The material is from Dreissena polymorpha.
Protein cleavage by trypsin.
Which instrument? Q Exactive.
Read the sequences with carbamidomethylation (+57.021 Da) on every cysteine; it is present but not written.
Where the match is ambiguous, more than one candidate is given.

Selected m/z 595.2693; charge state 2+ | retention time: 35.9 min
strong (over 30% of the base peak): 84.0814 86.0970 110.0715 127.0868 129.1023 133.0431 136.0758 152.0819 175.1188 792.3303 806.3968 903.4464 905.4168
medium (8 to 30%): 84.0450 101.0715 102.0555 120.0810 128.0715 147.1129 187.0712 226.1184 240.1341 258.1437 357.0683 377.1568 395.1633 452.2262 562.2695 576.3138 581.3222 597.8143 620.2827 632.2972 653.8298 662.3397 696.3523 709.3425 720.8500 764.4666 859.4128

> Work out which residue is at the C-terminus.
R, that is, arginine.

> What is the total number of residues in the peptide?
A total of 9 residues.

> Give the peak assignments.
175.1188: y1 +R, 581.3222: y4 +FMK, 696.3523: y5 +D, 859.4128: y6 +Y, 84.0450: E-H2O immonium, 84.0814: K-NH3 immonium, 102.0555: E immonium, 120.0810: F immonium, 136.0758: Y immonium

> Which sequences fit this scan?
- NSEYDFMKR, secure, 99%

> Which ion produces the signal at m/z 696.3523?
m/z 696.3523 corresponds to y5, i.e. the last 5 residues (DFMKR), charge 1+.

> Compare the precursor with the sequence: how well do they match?
The calculated m/z equals 595.2690; accordingly, the error equals +0.6 ppm.